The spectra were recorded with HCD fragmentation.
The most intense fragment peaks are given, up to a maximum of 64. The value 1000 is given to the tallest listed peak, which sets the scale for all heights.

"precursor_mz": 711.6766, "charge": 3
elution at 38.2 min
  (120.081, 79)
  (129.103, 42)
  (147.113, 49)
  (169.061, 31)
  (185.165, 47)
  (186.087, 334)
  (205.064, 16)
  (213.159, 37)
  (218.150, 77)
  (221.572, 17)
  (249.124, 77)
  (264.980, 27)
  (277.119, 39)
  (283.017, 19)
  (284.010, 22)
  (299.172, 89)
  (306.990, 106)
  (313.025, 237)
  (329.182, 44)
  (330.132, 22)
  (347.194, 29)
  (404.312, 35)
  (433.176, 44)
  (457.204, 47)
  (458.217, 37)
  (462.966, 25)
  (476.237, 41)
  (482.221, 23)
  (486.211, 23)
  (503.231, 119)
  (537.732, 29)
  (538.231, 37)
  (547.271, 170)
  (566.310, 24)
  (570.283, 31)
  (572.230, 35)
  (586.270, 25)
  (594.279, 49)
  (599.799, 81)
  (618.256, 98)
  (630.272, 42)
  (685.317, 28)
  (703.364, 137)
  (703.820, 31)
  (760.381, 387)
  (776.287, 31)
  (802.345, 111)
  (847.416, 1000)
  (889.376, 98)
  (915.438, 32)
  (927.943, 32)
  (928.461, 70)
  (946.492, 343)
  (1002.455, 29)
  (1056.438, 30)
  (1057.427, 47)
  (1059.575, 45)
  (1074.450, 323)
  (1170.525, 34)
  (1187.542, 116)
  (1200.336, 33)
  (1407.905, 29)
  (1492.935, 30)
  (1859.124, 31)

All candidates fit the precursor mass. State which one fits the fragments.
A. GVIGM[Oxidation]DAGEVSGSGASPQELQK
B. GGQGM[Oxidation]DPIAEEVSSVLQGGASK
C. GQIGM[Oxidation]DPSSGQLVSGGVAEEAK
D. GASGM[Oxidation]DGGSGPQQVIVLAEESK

C, which is GQIGM[Oxidation]DPSSGQLVSGGVAEEAK.

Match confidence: confident
Ion assignments:
147.113	y1
218.150	y2
347.194	y3
476.237	y4
547.271	y5
703.364	y7
760.381	y8
847.416	y9
946.492	y10
1059.575	y11
186.087	b2
299.172	b3
503.231	b5
618.256	b6
802.345	b8
889.376	b9
1074.450	b11
1187.542	b12
129.103	y1-18
329.182	y3-18
928.461	y10-18
169.061	b2-17
486.211	b5-17
1056.438	b11-18
1057.427	b11-17
1170.525	b12-17
185.165	internal LV-28
205.064	internal GM[Oxidation]
213.159	internal LV
330.132	internal AEE
433.176	internal IGM[Oxidation]D
457.204	internal PSSGQ